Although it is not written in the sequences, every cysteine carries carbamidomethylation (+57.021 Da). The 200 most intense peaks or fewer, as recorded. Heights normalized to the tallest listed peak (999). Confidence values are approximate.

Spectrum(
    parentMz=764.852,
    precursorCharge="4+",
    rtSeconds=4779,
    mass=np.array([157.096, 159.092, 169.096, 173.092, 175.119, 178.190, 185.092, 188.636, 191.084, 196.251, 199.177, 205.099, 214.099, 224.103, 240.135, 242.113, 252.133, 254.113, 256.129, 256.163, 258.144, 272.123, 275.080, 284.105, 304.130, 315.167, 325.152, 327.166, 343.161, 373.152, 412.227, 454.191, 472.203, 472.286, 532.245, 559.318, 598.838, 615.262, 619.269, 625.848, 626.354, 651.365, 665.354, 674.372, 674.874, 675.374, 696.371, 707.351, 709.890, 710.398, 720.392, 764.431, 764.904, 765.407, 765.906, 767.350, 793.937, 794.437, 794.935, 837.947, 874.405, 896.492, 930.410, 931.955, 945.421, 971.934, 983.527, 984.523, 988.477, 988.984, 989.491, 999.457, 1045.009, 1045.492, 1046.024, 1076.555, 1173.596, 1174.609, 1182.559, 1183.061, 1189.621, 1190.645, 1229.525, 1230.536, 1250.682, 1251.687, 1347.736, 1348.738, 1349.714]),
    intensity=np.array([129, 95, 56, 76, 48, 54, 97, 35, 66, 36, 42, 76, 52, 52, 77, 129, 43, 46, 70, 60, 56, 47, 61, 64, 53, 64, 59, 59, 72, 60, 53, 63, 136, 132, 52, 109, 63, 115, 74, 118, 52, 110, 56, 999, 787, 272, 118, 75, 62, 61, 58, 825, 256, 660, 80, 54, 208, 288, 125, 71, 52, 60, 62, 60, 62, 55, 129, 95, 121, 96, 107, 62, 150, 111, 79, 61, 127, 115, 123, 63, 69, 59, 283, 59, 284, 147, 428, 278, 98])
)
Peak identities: 412.227 y3; 707.351 y6; 1076.555 y9; 1189.621 y10; 720.392 y12++; 793.937 y13++; 988.477 y16++; 1045.009 y17++; 173.092 b2; 258.144 y2-NH3; 242.113 b3-H2O; 373.152 b4-H2O; 794.437 y13++ isotope; 794.935 y13++ 2nd isotope; 988.984 y16++ isotope; 989.491 y16++ 2nd isotope
Interpretation: ATSMATMNCLNDCFHILQLQHASHQK (good, 90%)
PTMs: only the fixed ones
Elemental formula: C127H202N40O40S4
Calculated monoisotopic mass: 3055.3885 Da
Explained intensity: 15%
Taxon: Homo sapiens
Likely interfering peptide: SPSAEFSPAAPPGISSIHSPSLR [z=3] - 175.119 y1; 185.092 b2; 272.123 b3; 343.161 b4; 472.203 b5; 472.286 y4; 559.318 y5; 619.269 b6; 696.371 y6; 896.492 y8; 945.421 b10; 983.527 y9; 1250.682 y12; 1347.736 y13

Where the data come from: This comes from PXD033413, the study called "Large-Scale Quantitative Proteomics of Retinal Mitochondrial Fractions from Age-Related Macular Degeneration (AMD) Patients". Organism(s): Homo sapiens. Recorded for this sample: material: retinal pigment epithelium, organelle-enriched fraction; clinical group: no AMD (Minnesota Grading System stage 1). Proteins were digested with trypsin. The instrument was Orbitrap Fusion Lumos.